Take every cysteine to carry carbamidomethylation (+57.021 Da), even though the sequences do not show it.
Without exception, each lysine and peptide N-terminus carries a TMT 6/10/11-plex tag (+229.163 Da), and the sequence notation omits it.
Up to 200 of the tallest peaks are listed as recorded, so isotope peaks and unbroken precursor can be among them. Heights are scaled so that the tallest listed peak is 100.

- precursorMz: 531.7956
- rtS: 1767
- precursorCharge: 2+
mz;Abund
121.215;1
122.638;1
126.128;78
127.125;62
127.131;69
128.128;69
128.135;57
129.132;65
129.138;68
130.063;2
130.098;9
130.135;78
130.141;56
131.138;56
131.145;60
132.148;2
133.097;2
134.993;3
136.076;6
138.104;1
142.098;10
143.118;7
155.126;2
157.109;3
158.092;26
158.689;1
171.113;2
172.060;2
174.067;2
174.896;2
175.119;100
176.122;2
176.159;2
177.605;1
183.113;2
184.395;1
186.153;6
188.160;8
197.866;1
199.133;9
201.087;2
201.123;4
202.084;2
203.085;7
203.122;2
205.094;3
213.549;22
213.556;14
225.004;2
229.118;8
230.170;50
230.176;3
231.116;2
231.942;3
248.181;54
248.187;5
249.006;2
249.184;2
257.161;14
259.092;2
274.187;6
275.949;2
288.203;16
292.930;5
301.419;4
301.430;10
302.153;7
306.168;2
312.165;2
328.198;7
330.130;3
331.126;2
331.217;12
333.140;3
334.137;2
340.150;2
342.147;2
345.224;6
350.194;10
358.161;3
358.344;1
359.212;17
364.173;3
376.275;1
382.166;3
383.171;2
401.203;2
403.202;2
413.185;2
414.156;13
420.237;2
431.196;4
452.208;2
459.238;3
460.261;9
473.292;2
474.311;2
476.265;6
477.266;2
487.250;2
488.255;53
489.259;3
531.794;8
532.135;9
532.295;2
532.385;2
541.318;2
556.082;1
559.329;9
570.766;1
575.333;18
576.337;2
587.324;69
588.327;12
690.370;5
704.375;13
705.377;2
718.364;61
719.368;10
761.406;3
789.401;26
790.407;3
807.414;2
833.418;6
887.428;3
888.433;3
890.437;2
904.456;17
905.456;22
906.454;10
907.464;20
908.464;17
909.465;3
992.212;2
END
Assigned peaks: 175.119 is y1; 274.187 is y2; 345.224 is y3; 476.265 is y4; 575.333 is y5; 704.375 is y6; 359.212 is b1; 488.255 is b2; 587.324 is b3; 718.364 is b4; 789.401 is b5; 157.109 is y1-H2O; 158.092 is y1-NH3; 257.161 is y2-NH3; 328.198 is y3-NH3; 459.238 is y4-NH3; 331.217 is a1; 460.261 is a2; 559.329 is a3; 690.370 is a4; 761.406 is a5; 531.794 is precursor++; 143.118 is AV-CO internal; 171.113 is AV internal; 201.123 is EV-CO internal; 203.085 is MA internal; 203.122 is VM-CO internal; 229.118 is EV internal; 231.116 is VM internal; 302.153 is VMA internal; 431.196 is EVMA internal; 230.170 is tag ion; 126.128 is reporter ion; 127.125 is reporter ion; 127.131 is reporter ion; 128.128 is reporter ion; 128.135 is reporter ion; 129.132 is reporter ion; 129.138 is reporter ion; 130.135 is reporter ion; 130.141 is reporter ion; 131.138 is reporter ion; 131.145 is reporter ion; 132.148 is reporter ion 13C; 176.122 is y1 13C; 477.266 is y4 13C; 489.259 is b2 13C; 532.295 is precursor++ 13C; 576.337 is y5 13C; 588.327 is b3 13C; 705.377 is y6 13C; 719.368 is b4 13C; 790.407 is b5 13C
ID: EEVMAVR, confident
Modified residues: only the fixed ones; Elemental formula: C42[13C]4H80N11[15N]O14S; Calculated monoisotopic mass: 1061.5742 Da; Precursor error: +2.3 ppm; Matched intensity: 76%; Cleavages seen: 6 of 6; Residues the ladder does not order: none

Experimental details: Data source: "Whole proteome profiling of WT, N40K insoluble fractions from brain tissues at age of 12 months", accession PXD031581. The origin of the sample is Mus musculus. Sample conditions: run type: fraction series; material: hippocampus; time: 12 months of age; extract: RIPA-insoluble fraction (8 M urea, 2% SDS); tmt mix: wild type and N40K transgenic; fraction: 25. Protein cleavage by trypsin. Spectra were recorded on Q Exactive HF using HCD fragmentation.